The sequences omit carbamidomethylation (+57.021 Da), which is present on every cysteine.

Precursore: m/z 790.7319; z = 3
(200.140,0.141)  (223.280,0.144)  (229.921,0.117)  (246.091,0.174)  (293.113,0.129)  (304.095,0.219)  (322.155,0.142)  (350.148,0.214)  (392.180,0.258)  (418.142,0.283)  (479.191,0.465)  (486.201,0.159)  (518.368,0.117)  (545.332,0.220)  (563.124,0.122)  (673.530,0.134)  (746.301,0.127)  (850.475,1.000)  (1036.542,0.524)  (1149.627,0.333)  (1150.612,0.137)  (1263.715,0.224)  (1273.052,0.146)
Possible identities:
1) DGMNIWYEVILADPAHPTISK (probable)
Modifications: none
Calculated monoisotopic mass: 2369.1726 Da
Precursor error: +0.5 ppm
Explained intensity: 72%
Observed mass: 2369.174 Da
Order not shown by the fragments: D1-M3, I5-I10, A12-D13, P14-H16, P17-K21
Annotated peaks:
ion	m/z
int MN	246.091
int YE	293.113
b3	304.095
int WY-CO	322.155
int WY	350.148
int YEV	392.180
b4	418.142
int WYE	479.191
y5	545.332
y8	850.475
y10	1036.542
y11	1149.627

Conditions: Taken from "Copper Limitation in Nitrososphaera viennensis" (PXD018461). Sample origin: Nitrososphaera viennensis EN76. Sample details: strain: EN76; material: cells; treatment: copper limitation (TETA chelator); time: 13 days; extract: TRIzol protein extract. Cleaved with trypsin. Instrument for these spectra: Q Exactive Plus. Processing: isotope clusters collapsed and converted to charge 1; other peaks left as measured.